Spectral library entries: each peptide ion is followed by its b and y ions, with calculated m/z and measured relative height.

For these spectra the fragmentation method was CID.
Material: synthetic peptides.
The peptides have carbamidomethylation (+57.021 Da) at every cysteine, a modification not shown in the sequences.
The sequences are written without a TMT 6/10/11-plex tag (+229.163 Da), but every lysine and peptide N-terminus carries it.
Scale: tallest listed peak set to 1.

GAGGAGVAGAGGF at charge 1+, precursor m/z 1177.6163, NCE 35
358.229 0.02 = b2
415.250 0.11 = b3
472.272 0.13 = b4
479.225 0.02 = y6
543.309 0.34 = b5
600.330 0.51 = b6
635.315 0.02 = y8
699.399 0.78 = b7
706.352 0.01 = y9
763.373 0.01 = y10
770.436 0.88 = b8
820.395 0.01 = y11
827.457 0.76 = b9
891.432 0.03 = y12
898.494 1.00 = b10
955.516 0.45 = b11
1012.537 0.60 = b12

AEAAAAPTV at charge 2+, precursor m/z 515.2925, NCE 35
219.134 0.01 = y2
316.187 0.67 = y3
387.224 0.09 = y4
430.250 0.01 = b2
458.261 0.03 = y5
501.287 0.02 = b3
572.324 0.02 = b4
643.361 0.12 = b5
714.398 1.00 = b6

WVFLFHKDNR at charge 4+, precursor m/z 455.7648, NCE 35
175.119 0.03 = y1
289.162 0.58 = y2
300.173 0.27 = y5^3
349.196 0.23 = y6^3
381.227 0.26 = y4^2
386.891 0.13 = y7^3
404.189 0.08 = y3
416.250 0.06 = b1
435.914 0.10 = y8^3
449.756 0.44 = y5^2
472.957 0.20 = b7^3
511.299 1.00 = b8^3
515.318 0.49 = b2
523.291 0.89 = y6^2
530.302 0.07 = b6^2
549.313 0.06 = b9^3
579.833 0.66 = y7^2
653.367 0.15 = y8^2
662.386 0.47 = b3
702.901 0.03 = y9^2
775.470 0.28 = b4
922.539 0.08 = b5

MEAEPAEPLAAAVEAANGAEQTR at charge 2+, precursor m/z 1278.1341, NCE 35
361.211 0.03 = b1
404.225 0.04 = y3
490.253 0.26 = b2
533.268 0.05 = y4
561.290 0.23 = b3
604.305 0.02 = y5
661.326 0.07 = y6
690.333 0.98 = b4
775.369 0.09 = y7
787.386 0.07 = b5
846.406 0.10 = y8
849.426 0.01 = y17^2
858.423 0.18 = b6
917.444 0.29 = y9
933.471 0.02 = y19^2
987.465 0.79 = b7
1046.486 0.18 = y10
1084.518 0.03 = b8
1145.555 0.15 = y11
1197.602 0.12 = b9
1216.592 0.21 = y12
1268.639 0.11 = b10
1287.629 0.15 = y13
1339.677 0.11 = b11
1358.666 0.18 = y14
1410.714 0.09 = b12
1471.750 0.02 = y15
1509.782 0.14 = b13
1568.803 1.00 = y16
1638.825 0.16 = b14
1697.845 0.10 = y17
1709.862 0.07 = b15
1768.882 0.04 = y18
1780.899 0.05 = b16
1865.935 0.78 = y19
1894.942 0.05 = b17
1994.978 0.05 = y20

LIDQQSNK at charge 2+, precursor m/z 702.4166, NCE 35
343.254 0.19 = b1
376.276 0.73 = y1
417.238 0.03 = y5^2
456.338 0.19 = b2
474.751 0.30 = y6^2
490.319 0.16 = y2
531.293 0.11 = y7^2
571.365 1.00 = b3
577.351 0.24 = y3
827.482 0.16 = b5
833.468 0.70 = y5
914.514 0.11 = b6
948.495 0.22 = y6
1028.557 0.22 = b7
1061.579 0.27 = y7

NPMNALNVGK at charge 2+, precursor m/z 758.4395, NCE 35
344.213 0.60 = b1
376.276 0.16 = y1
415.768 0.06 = y6^2
433.297 0.51 = y2
441.266 0.08 = b2
532.366 0.26 = y3
572.306 0.16 = b3
586.837 0.08 = y9^2
646.409 0.43 = y4
686.349 0.45 = b4
759.493 0.01 = y5
830.530 0.24 = y6
870.471 0.25 = b6
944.573 0.28 = y7
984.513 0.24 = b7
1075.613 0.06 = y8
1083.582 0.23 = b8
1140.603 0.08 = b9
1172.666 1.00 = y9

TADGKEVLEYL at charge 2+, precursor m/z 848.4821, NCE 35
331.218 0.02 = b1
402.255 0.03 = b2
466.284 0.02 = b5^2
517.282 0.44 = b3
530.806 0.18 = b6^2
580.340 0.19 = b7^2
590.345 0.02 = y8^2
636.882 0.30 = b8^2
683.377 0.01 = y10^2
701.403 1.00 = b9^2
782.935 0.68 = b10^2
931.561 0.01 = b5
1060.604 0.02 = b6
1159.672 0.03 = b7
1179.682 0.38 = y8
1272.756 0.02 = b8
1294.709 0.02 = y9
1365.746 0.03 = y10
1401.799 0.01 = b9

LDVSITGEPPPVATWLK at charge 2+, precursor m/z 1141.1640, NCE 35
343.254 0.01 = b1
376.276 0.09 = y1
458.281 0.19 = b2
489.360 0.04 = y2
557.350 0.07 = b3
619.379 0.02 = y9^2
644.382 0.10 = b4
675.439 0.09 = y3
757.466 0.14 = b5
776.487 0.06 = y4
847.524 0.06 = y5
858.513 0.06 = b6
862.993 0.02 = y14^2
912.527 0.07 = y15^2
915.535 0.07 = b7
946.592 0.02 = y6
970.041 0.01 = y16^2
1043.645 0.15 = y7
1044.578 0.93 = b8
1237.751 1.00 = y9
1238.683 0.39 = b10
1366.793 0.02 = y10
1423.815 0.07 = y11
1434.804 0.03 = b12
1524.862 0.14 = y12
1637.946 0.03 = y13
1724.978 0.03 = y14
1792.968 0.01 = b15
1824.047 0.04 = y15
1906.052 0.01 = b16
1939.074 0.02 = y16

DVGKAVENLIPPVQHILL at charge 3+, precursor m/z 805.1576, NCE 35
345.197 0.01 = b1
495.329 0.01 = y4
514.829 0.01 = b6^2
579.350 0.03 = b7^2
636.372 0.05 = b8^2
692.914 0.26 = b9^2
749.456 1.00 = b10^2
896.043 0.03 = b13^2
916.561 0.25 = y8
960.072 0.18 = b14^2
1028.651 0.02 = b6
1029.646 0.02 = y9
1035.138 0.01 = y17^2
1497.904 0.07 = b10

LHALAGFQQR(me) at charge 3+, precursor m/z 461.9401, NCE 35
189.135 0.03 = y1
240.660 0.37 = b2^2
276.179 0.83 = b3^2
296.664 0.07 = y4^2
317.193 0.11 = y2
325.174 0.03 = y5^2
332.721 1.00 = b4^2
343.254 0.08 = b1
360.693 0.12 = y6^2
368.239 0.92 = b5^2
396.750 0.56 = b6^2
417.235 0.10 = y7^2
445.252 0.23 = y3
452.754 0.01 = y8^2
470.284 0.05 = b7^2
480.313 0.42 = b2
534.314 0.11 = b8^2
551.350 0.59 = b3
592.320 0.23 = y4
598.343 0.03 = b9^2
649.342 0.87 = y5
664.434 0.11 = b4
720.379 0.80 = y6
735.471 0.05 = b5
792.493 0.05 = b6
833.463 0.09 = y7
904.500 0.01 = y8

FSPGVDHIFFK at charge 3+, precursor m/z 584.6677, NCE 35
376.276 0.10 = y1
377.239 0.02 = b1
460.781 0.06 = y5^2
464.271 0.02 = b2
485.253 1.00 = b7^2
523.344 0.22 = y2
541.795 0.38 = b8^2
567.829 0.01 = y7^2
615.329 0.21 = b9^2
644.866 0.01 = y9^2
670.413 0.66 = y3
688.864 0.08 = b10^2
717.413 0.03 = b5
783.497 0.12 = y4
832.440 0.16 = b6
969.499 0.03 = b7

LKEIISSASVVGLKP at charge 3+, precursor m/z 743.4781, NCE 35
415.281 0.20 = b3^2
471.823 0.13 = b4^2
473.328 0.27 = y2
528.365 0.47 = b5^2
571.881 0.13 = b6^2
586.413 0.27 = y3
587.356 0.20 = y10^2
615.397 0.33 = b7^2
643.434 0.60 = y4
643.898 0.20 = y11^2
650.916 0.60 = b8^2
694.432 1.00 = b9^2
700.512 0.07 = b2
793.500 1.00 = b11^2
822.011 0.47 = b12^2
841.571 0.13 = y6
878.553 0.27 = b13^2
928.603 0.13 = y7
999.640 0.07 = y8
1055.723 0.07 = b5